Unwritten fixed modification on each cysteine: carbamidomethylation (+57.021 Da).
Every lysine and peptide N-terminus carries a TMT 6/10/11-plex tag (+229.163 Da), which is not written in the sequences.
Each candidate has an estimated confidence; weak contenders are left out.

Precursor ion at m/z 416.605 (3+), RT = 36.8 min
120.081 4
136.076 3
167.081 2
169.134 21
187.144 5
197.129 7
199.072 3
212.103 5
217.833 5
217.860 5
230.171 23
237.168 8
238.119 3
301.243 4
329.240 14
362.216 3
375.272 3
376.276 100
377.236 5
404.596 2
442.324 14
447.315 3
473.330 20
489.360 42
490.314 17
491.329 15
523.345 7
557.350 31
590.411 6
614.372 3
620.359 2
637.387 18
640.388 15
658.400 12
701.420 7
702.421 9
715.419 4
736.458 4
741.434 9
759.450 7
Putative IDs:
* VLDTTLK [confident, 99%]
Mods: only the fixed ones
Calculated monoisotopic mass: 1246.7902 Da
Intensity explained: 59%
Backbone bonds with an ion: 6 of 6
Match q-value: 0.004
From protein: Vitamin D-binding protein (Gc, P04276)
Species: Rattus norvegicus
Identified fragments:
mz,ion
230.17,tag ion
301.24,a1
329.24,b1
376.28,y1
442.32,b2
489.36,y2
557.35,b3
590.41,y3
640.39,b4-H2O
658.40,b4
741.43,b5-H2O
759.45,b5

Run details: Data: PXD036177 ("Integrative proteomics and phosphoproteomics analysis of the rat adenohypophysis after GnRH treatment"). Source organism: Rattus norvegicus. Protein digestion was performed with trypsin. The spectra come from Q Exactive HF, and fragmentation was by HCD.